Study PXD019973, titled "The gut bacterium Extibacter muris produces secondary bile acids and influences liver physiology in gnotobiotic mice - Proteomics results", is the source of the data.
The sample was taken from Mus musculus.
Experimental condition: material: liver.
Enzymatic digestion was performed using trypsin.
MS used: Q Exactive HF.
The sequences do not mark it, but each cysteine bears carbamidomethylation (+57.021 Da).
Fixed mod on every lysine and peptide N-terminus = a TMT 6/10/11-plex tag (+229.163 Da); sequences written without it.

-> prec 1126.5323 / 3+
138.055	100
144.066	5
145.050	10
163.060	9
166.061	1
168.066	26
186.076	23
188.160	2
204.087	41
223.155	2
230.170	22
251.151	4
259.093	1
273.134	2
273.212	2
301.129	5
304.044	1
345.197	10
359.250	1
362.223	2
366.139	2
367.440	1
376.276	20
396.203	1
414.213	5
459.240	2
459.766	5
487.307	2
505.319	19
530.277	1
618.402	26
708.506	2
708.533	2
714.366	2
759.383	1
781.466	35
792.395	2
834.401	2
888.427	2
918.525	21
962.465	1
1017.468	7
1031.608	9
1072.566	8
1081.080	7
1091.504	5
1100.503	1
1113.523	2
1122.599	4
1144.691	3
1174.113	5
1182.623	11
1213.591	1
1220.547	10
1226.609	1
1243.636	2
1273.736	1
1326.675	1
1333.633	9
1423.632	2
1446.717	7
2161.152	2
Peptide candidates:
1) DN[+1216.4229]ATQEEILHYLEK - high, 90%
Elemental formula: C136[13C]8H231N23[15N]2O66
Theoretical neutral mass: 3376.5697 Da
Error: +1.6 ppm
Intensity explained: 82%
Bond coverage: 12 of 13
Protein match: Prosaposin (Psap, Q61207)
Position in protein: 79-92
Organism: Mus musculus
Stretches of unproven order: T4-Q5
Assigned peaks: 138.055 HexNAc fragment, 144.066 HexNAc fragment, 168.066 HexNAc-2H2O, 186.076 HexNAc-H2O, 204.087 HexNAc, 223.155 internal-LH-CO, 230.170 cleaved tag, 251.151 internal-LH, 259.093 internal-EE, 273.134 internal-HY-CO, 301.129 internal-HY, 345.197 b1, 359.250 y1-NH3, 366.139 HexHexNAc, 376.276 y1, 414.213 internal-LHY, 459.240 b2, 459.766 y5²⁺, 487.307 y2-H2O, 505.319 y2, 530.277 b3, 618.402 y3, 759.383 b5, 781.466 y4, 888.427 b6, 918.525 y5, 1017.468 b7, 1031.608 y6, 1081.080 Y0²⁺, 1113.523 b8-NH3, 1144.691 y7, 1182.623 Y1²⁺, 1226.609 b9-NH3, 1243.636 b9, 1273.736 y8, 2161.152 Y0